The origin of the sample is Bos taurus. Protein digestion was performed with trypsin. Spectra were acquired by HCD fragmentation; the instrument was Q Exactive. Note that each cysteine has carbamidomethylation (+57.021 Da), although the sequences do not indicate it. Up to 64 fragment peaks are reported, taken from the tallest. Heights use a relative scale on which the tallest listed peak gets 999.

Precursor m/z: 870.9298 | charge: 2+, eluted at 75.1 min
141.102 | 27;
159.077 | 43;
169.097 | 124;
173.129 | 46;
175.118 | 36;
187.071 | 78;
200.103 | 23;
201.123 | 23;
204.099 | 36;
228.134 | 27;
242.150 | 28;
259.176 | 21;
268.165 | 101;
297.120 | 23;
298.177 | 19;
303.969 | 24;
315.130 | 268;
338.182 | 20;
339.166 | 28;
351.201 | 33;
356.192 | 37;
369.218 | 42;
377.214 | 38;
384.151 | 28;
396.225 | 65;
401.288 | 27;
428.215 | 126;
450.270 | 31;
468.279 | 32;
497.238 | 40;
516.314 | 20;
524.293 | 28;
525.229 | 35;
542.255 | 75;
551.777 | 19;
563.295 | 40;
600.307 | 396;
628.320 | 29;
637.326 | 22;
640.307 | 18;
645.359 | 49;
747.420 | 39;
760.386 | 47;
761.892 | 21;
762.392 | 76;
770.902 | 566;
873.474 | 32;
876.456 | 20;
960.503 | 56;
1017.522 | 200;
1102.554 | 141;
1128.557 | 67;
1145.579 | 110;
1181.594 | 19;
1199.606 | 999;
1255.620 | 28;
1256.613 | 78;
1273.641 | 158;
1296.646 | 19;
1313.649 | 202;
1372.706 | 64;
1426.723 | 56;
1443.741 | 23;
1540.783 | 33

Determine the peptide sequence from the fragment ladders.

The neutral mass is 1739.845 Da for the 2+ precursor at m/z 870.9298.

Here is the y series, read from the C-terminus and starting from water plus a proton (19.018):
y1 175.118: +156.100 = R
y3 377.214: +202.096 = a mass that would fit A + M, or T + T
y4 563.295: +186.081 = W
y6 747.420: +184.125 = a mass that would fit A + L/I
y7 876.456: +129.036 = E
y9 1102.554: +226.098 = a mass that would fit E + P
y10 1199.606: +97.052 = P
y11 1313.649: +114.043 = N
y12 1426.723: +113.074 = L/I
From the last y ion up to MH+: 314.13 = a mass that would fit Q + W

From a start of one proton (1.007), the b ions read from the N-terminal end:
b? 187.071: +186.064 = a mass that would fit W, or A + D, or E + G
b? 315.130: +128.059 = Q
b? 428.215: +113.085 = L/I
b? 542.255: +114.040 = N

These steps get as far as <gap 186.064>QLNP<gap 226.098>E<gap 184.125>W<gap 202.096>R, leaving the gaps open. Any L could be I.

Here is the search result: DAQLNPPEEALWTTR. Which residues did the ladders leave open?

- DA: calculated 186.064, observed 186.064
- PE: calculated 226.095, observed 226.098
- AL: calculated 184.121, observed 184.125
- TT: calculated 202.095, observed 202.096
Calculated mass 1739.848 Da; observed 1739.845 Da.

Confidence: 99%
Annotation: 159.077 -> a2; 175.118 -> y1; 187.071 -> b2; 200.103 -> int. AQ; 228.134 -> int. LN; 242.150 -> int. QL; 297.120 -> b3-H2O; 315.130 -> b3; 356.192 -> int. QLN; 377.214 -> y3; 428.215 -> b4; 525.229 -> b5-NH3; 542.255 -> b5; 551.777 -> y9++; 563.295 -> y4; 600.307 -> y10++; 747.420 -> y6; 876.456 -> y7; 1102.554 -> y9; 1181.594 -> y10-H2O; 1199.606 -> y10; 1313.649 -> y11; 1426.723 -> y12
Another precursor seems to contribute: SLPAVQQGSLDEDLIR, charge 2, m/z 870.96; its peaks: 201.123 -> b2; 298.177 -> b3; 401.288 -> y3; 468.279 -> b5; 516.314 -> y4; 645.359 -> y5; 760.386 -> y6; 960.503 -> y8; 1017.522 -> y9; 1145.579 -> y10; 1273.641 -> y11; 1372.706 -> y12; 1443.741 -> y13